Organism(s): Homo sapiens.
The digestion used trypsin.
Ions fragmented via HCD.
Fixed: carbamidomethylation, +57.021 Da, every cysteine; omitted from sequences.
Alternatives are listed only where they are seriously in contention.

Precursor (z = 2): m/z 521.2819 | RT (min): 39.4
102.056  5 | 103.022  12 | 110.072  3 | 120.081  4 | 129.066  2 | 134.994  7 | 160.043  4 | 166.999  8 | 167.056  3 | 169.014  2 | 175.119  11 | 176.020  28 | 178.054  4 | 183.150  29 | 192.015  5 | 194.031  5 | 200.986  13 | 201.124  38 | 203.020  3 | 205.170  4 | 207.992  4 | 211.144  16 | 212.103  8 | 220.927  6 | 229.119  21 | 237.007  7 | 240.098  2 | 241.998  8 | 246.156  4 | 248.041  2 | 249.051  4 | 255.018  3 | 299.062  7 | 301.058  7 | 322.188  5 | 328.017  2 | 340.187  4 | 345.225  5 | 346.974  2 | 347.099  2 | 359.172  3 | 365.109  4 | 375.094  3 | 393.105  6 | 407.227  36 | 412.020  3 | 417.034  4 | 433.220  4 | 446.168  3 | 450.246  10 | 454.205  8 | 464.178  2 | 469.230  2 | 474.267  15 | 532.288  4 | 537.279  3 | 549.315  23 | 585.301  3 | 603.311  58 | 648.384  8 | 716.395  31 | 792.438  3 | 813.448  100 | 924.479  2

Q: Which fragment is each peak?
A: y_1 +R (175.119) | y_2 +A (246.156) | y_3 +V (345.225) | y_4 +E (474.267) | y_5 +E (603.311) | y_6 +L (716.395) | y_7 +P (813.448) | y_7²⁺ (407.227) | b_2 +VE (229.119) | y_5-H2O (585.301) | y_8-H2O (924.479) | a_2 (201.124) | int(PL-CO) (183.150) | int(PL) (211.144) | int(EPL) (340.187) | int(EPLE) (469.230) | imm(E) (102.056)

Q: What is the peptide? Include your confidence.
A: VEPLEEVAR
Match confidence: confident, 99%
Also possible: nothing close

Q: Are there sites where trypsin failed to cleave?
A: None were missed.